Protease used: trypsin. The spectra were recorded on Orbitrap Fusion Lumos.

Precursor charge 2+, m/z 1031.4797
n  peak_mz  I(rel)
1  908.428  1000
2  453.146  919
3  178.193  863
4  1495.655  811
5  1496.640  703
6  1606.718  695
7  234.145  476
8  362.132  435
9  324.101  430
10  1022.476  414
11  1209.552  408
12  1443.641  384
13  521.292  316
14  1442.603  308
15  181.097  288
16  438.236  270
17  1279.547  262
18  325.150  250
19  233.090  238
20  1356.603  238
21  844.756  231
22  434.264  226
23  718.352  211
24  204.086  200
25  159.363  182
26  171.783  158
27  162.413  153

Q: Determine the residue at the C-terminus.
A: K, lysine.

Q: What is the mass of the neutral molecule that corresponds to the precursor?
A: 2060.945 Da, i.e. (m/z − 1.00728) × 2.

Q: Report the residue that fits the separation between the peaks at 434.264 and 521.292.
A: The gap amounts to 87.028; the matching residue is serine (S) at residue mass 87.032.

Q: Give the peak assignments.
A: {"y2 +SK": 234.145, "y4 +SL": 434.264, "y5 +S": 521.292, "y10": 1209.552, "y12 +SF": 1443.641, "y13 +Y": 1606.718, "b11": 1279.547, "b12 +Y": 1442.603, "b4-18": 325.150, "b5-18": 438.236, "p-18^2": 1022.476, "internal C(cam)EY": 453.146}

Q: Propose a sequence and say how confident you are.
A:
1. TGPSIYSFHC(cam)EYVSSLSK (99%)

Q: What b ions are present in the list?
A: b11 and b12.

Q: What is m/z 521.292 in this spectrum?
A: m/z 521.292 is labelled y5, which refers to the last 5 residues (SSLSK), charge 1+.

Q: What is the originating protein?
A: V-type proton ATPase subunit S1 (ATP6AP1, Q15904), residues 362 to 379.